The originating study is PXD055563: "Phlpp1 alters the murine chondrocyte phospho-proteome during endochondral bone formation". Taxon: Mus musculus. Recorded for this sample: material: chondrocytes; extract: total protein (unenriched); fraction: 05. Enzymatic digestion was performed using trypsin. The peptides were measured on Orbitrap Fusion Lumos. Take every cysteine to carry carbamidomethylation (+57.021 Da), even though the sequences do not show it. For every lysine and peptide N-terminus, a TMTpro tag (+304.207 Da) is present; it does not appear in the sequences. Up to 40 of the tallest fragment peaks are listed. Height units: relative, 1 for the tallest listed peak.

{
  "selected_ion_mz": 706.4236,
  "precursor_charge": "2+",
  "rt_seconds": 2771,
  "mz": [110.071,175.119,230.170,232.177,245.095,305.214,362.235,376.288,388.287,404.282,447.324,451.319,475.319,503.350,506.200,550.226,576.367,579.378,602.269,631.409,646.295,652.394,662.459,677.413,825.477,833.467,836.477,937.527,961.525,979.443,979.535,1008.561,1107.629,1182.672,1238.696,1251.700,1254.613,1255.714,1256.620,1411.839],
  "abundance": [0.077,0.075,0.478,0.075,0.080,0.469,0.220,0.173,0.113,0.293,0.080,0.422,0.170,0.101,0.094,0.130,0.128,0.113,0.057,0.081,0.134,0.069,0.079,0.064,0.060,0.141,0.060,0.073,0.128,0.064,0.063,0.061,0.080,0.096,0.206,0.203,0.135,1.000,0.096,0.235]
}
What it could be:
1) VVQESGGK (75%)
2) GLTEQQK (5%)
Different peptides fit this precursor.
Precursor neutral mass: 1410.833 Da
Peak annotations, taking the likeliest candidate:
m/z 451.319: y1+
m/z 652.394: y4+
m/z 1008.561: y7+
m/z 404.282: b1+
m/z 503.350: b2+
m/z 631.409: b3+
m/z 961.525: b7+
m/z 376.288: a1+
m/z 1411.839: precursor+
m/z 305.214: intact tag